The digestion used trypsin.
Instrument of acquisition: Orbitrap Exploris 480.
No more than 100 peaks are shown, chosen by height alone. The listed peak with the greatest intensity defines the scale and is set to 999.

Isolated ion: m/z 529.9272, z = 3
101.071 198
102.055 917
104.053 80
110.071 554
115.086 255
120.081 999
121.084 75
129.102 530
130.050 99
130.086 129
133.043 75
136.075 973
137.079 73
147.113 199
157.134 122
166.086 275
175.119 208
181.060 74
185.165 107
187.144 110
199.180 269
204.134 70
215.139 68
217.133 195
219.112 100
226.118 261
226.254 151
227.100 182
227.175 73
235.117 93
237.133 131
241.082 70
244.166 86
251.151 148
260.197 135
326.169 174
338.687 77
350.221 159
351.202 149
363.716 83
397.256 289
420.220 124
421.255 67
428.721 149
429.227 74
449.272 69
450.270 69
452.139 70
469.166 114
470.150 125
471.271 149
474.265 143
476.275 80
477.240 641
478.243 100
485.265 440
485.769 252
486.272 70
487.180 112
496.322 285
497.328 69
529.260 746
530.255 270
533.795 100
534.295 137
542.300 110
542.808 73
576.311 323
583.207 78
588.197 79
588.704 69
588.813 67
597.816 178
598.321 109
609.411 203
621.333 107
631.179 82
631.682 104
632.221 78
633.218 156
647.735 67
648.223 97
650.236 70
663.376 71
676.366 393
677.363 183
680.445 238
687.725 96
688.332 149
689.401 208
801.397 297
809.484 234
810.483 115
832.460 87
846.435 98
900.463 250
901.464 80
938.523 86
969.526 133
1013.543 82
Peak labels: [(136.075, "immonium Y"), (102.055, "immonium E"), (110.071, "immonium H"), (129.102, "y1-H2O+"), (397.256, "y3+"), (496.322, "y4+"), (680.445, "y6+"), (809.484, "y7+"), (609.411, "y5+"), (147.113, "y1+"), (101.071, "a1+"), (350.221, "IVH internal"), (633.218, "b5-NH3+"), (260.197, "y2+"), (130.086, "y1-NH3+"), (470.150, "b4-NH3+"), (810.483, "y7+ isotope"), (469.166, "b4-H2O+"), (487.180, "b4+"), (542.300, "y9-H2O++"), (938.523, "y8+"), (632.221, "b5-H2O+"), (137.079, "immonium Y isotope"), (650.236, "b5+"), (497.328, "y4+ isotope"), (421.255, "AIVH internal")]
Rank 1: QDENYEEAIVHLK (prob. 98%)
Formula: C69H106N18O25 | Calculated monoisotopic mass: 1586.7577 Da | Precursor error: +1.3 ppm | Backbone bonds with an ion: 9 of 12 | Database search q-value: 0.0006 | Precursor neutral mass: 1586.760 Da | Residues whose order the peaks leave open: Q1-N4